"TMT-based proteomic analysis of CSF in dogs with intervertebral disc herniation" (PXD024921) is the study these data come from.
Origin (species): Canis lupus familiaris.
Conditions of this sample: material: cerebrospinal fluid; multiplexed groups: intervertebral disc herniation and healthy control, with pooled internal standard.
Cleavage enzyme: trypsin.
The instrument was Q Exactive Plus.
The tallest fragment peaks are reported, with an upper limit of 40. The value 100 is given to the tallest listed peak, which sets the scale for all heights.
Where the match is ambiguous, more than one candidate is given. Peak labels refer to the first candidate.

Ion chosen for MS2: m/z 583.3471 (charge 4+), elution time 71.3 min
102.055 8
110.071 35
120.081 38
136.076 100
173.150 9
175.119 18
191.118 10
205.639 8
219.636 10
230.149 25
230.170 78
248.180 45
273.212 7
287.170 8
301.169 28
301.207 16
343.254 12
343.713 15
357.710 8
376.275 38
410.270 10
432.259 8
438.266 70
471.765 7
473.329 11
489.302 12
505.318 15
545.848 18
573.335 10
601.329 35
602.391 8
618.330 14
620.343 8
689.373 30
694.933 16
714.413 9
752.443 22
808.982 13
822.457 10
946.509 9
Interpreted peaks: immonium E = 102.055 | immonium H = 110.071 | immonium Y = 136.076 | b2++ = 219.636 | whole tag = 230.170 | a1 = 273.212 | b3++ = 301.169 | b1 = 301.207 | b4++ = 357.710 | y1 = 376.275 | a2 = 410.270 | b2 = 438.266 | b6++ = 471.765 | y4++ = 489.302 | y2 = 505.318 | y5++ = 545.848 | a3 = 573.335 | b3 = 601.329 | y6++ = 602.391 | y3 = 620.343 | y8++ = 694.933 | b4 = 714.413 | y9++ = 752.443 | y10++ = 808.982
Rank 1: [+229.1629]-AHYILN[+0.9840]GQILK[+229.1629]DEK[+229.1629] [confident]
PTMs: a TMT 6/10/11-plex tag on the N-terminus, deamidation on N6, a TMT 6/10/11-plex tag on K11 and a TMT 6/10/11-plex tag on K14; Monoisotopic mass: 2329.3614 Da; Mass error: -0.9 ppm; Matched intensity: 68%; Backbone bonds with an ion: 12 of 13; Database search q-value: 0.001